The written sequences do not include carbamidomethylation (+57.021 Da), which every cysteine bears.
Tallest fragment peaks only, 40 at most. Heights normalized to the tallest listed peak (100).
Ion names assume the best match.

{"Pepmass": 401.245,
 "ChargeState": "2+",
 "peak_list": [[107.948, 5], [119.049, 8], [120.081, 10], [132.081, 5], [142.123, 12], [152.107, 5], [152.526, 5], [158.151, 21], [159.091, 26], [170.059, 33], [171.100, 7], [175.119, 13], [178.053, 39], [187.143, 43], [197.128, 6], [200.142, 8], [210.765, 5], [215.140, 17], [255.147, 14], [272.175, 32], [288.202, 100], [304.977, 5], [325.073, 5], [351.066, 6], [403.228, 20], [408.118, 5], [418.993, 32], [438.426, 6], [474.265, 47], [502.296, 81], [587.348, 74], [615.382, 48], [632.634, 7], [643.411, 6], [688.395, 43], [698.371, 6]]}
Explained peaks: 175.119 (y1 +R), 288.202 (y2 +L), 403.228 (y3 +D), 474.265 (y4 +A), 587.348 (y5 +L), 688.395 (y6 +T), 215.140 (b2 +LT), 197.128 (b2-H2O), 187.143 (a2)
Best candidate: LTLADLR, 0.99
PTMs: none
Calculated mass: 800.4756 Da
Matched intensity: 45%
Cleavages seen: 6 of 6
Protein: Transcription termination factor 2 (TTF2, Q9UNY4)
Residues: 1151-1157
Protein's organism: Homo sapiens

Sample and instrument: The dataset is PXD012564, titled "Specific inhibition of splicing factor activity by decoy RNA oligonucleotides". The sample was sourced from Homo sapiens. The peptides come from proteins digested with trypsin. Instrument of acquisition: Q Exactive. Where isotope peaks gave a fragment's charge, it was converted to its singly charged m/z.